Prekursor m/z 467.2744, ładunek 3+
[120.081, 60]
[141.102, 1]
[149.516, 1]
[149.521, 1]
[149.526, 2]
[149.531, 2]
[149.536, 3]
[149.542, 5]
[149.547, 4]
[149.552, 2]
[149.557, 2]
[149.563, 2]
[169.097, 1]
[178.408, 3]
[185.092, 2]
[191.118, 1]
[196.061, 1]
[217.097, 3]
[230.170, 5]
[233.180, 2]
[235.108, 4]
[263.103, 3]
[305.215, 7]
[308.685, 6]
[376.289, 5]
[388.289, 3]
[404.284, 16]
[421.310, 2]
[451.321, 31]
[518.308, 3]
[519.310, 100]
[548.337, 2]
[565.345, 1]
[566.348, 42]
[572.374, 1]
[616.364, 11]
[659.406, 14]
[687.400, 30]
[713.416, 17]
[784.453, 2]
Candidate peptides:
  [TMTpro]-VDPAFDK[TMTpro]	99%
Precursor error: +0.7 ppm
Share of listed intensity explained: 86%
Cleavages seen: 6 of 6
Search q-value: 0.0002
From protein: Mitochondrial import inner membrane translocase subunit TIM44 (TIMM44, O43615)
Location: 306-312
Species: Homo sapiens
Precursor neutral mass: 1398.801 Da
Peak assignments:
[120.081, 60] = imm. F
[141.102, 1] = internal PA-CO
[149.516, 1] = ?
[149.521, 1] = ?
[149.526, 2] = ?
[149.531, 2] = ?
[149.536, 3] = ?
[149.542, 5] = ?
[149.547, 4] = ?
[149.552, 2] = ?
[149.557, 2] = ?
[149.563, 2] = ?
[169.097, 1] = internal PA
[178.408, 3] = ?
[185.092, 2] = ?
[191.118, 1] = ?
[196.061, 1] = ?
[217.097, 3] = ?
[230.170, 5] = ?
[233.180, 2] = ?
[235.108, 4] = internal FD-CO
[263.103, 3] = internal FD
[305.215, 7] = intact tag
[308.685, 6] = ?
[376.289, 5] = a1
[388.289, 3] = ?
[404.284, 16] = b1
[421.310, 2] = ?
[451.321, 31] = y1
[518.308, 3] = ?
[519.310, 100] = b2
[548.337, 2] = y2-H2O
[565.345, 1] = ?
[566.348, 42] = y2
[572.374, 1] = ?
[616.364, 11] = b3
[659.406, 14] = a4
[687.400, 30] = b4
[713.416, 17] = y3
[784.453, 2] = y4

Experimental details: The material is from Homo sapiens. Experimental condition: strain: HCT116; material: cell lysate; extract: soluble fraction after 48-58 °C heat gradient; multiplexed treatments: water control, O-acetyl-ADP-ribose, ADP-ribose, nicotinamide, NAD, AMP (1 mM each). The protein sample was treated with trypsin for digestion. Instrument: Orbitrap Fusion Lumos (fragmentation by HCD).